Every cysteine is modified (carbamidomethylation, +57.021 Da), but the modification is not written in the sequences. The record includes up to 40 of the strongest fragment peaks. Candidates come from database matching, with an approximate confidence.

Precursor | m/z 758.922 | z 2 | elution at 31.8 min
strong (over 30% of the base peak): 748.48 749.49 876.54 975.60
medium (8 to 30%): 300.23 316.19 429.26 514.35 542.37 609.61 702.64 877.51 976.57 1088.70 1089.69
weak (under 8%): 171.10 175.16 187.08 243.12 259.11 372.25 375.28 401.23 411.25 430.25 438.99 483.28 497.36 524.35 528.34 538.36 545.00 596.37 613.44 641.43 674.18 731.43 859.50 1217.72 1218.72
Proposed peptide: LGEELVKPIYAER (prob. 0.99)
PTMs: none
Molecular formula: C69H113N17O21
Matched intensity: 90%
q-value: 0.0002
Precursor neutral mass: 1515.829 Da
Order not shown by the fragments: P8-I9, A11-E12
Fragment matches:
* 748.48 = y6
* 876.54 = y7
* 975.60 = y8
* 749.49 = y6 M+1
* 429.26 = b4
* 877.51 = y7 M+1
* 702.64 = y12^2
* 976.57 = y8 M+1
* 1088.70 = y9
* 542.37 = b5
* 609.61 = y10^2
* 514.35 = a5
* 300.23 = b3
* 1089.69 = y9 M+1
* 175.16 = y1
* 1217.72 = y10
* 641.43 = b6
* 438.99 = y7^2
* 401.23 = a4
* 430.25 = b4 M+1
* 411.25 = b4-18
* 538.36 = y4
* 613.44 = a6
* 171.10 = b2
* 859.50 = y7-17
* 545.00 = y9^2
* 1218.72 = y10 M+1
* 731.43 = y6-17
* 524.35 = b5-18
* 375.28 = y3

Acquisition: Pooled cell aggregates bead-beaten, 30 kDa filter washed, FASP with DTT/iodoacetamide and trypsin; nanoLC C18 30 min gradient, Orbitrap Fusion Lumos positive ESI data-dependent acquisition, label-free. Digestion of the proteins employed trypsin. The measurements used Orbitrap Fusion Lumos as the mass spectrometer and HCD for fragmentation. Low-resolution MS/MS; allow 0.5 m/z on fragment masses.